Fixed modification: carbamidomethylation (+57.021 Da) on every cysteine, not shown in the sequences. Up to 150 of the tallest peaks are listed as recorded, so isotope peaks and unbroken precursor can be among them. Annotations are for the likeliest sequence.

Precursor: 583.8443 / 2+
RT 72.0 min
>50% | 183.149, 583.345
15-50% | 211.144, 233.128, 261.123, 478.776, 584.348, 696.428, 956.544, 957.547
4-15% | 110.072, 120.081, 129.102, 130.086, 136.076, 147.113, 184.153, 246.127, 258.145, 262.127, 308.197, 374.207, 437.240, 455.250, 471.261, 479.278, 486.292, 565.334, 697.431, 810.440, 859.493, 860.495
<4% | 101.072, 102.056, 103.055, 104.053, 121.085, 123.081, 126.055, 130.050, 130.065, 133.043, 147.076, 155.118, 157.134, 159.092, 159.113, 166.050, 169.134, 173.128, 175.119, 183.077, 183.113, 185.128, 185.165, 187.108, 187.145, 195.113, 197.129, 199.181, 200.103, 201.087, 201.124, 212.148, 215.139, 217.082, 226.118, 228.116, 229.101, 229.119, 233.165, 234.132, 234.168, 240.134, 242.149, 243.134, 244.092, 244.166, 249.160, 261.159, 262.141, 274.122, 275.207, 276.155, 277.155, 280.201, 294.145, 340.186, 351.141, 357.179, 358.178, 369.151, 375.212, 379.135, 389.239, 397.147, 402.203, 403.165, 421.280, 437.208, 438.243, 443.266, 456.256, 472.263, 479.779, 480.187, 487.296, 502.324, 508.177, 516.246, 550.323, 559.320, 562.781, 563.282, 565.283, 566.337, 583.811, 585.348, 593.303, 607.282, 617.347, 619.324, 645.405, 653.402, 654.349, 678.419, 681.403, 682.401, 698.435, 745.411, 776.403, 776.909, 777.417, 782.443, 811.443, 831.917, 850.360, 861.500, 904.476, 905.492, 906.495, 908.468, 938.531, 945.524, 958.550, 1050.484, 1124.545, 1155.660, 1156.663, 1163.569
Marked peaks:
| m/z | ion |
|---|---|
| 147.113 | y1 |
| 276.155 | y2 |
| 389.239 | y3 |
| 486.292 | y4 |
| 696.428 | y6 |
| 859.493 | y7 |
| 956.544 | y8 |
| 478.776 | y8^2+ |
| 211.144 | b2 |
| 308.197 | b3 |
| 471.261 | b4 |
| 681.403 | b6 |
| 129.102 | y1-H2O |
| 130.086 | y1-NH3 |
| 258.145 | y2-H2O |
| 565.334 | y5-H2O |
| 678.419 | y6-H2O |
| 938.531 | y8-H2O |
| 183.149 | a2 |
| 280.201 | a3 |
| 443.266 | a4 |
| 653.402 | a6 |
| 195.113 | internal PP |
| 215.139 | internal LE-CO |
| 233.128 | internal PY-CO |
| 243.134 | internal LE |
| 249.160 | internal YL-CO |
| 261.123 | internal PY |
| 277.155 | internal YL |
| 340.186 | internal PLE |
| 374.207 | internal IPY |
| 421.280 | internal LPPL |
| 437.240 | internal PPLE |
| 102.056 | imm E |
| 136.076 | imm Y |
| 184.153 | a2 isotope |
| 212.148 | b2 isotope |
| 234.132 | internal PY-CO isotope |
| 262.127 | internal PY isotope |
| 375.212 | internal IPY isotope |
| 438.243 | internal PPLE isotope |
| 472.263 | b4 isotope |
| 479.278 | y8^2+ isotope |
| 479.779 | y8^2+ 2nd isotope |
| 487.296 | y4 isotope |
| 566.337 | y5-H2O isotope |
| 682.401 | b6 isotope |
| 697.431 | y6 isotope |
| 698.435 | y6 2nd isotope |
| 860.495 | y7 isotope |
| 861.500 | y7 2nd isotope |
| 957.547 | y8 isotope |
| 958.550 | y8 2nd isotope |
Candidates:
* PIPYLPPLEK | secure, 99%
Formula: C58H91N11O14 | Intensity explained: 61% | Cleavages seen: 7 of 9 | Protein match: U1 small nuclear ribonucleoprotein 70 kDa (SNRNP70, P08621) | Residues: 18-27 | Organism: Homo sapiens

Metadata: Taxon: Homo sapiens. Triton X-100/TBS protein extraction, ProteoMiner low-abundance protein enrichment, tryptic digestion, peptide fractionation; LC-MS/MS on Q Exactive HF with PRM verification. The sample: material: bladder tissue; method: LC-MS/MS, Q Exactive HF. Method used for fragmentation: HCD.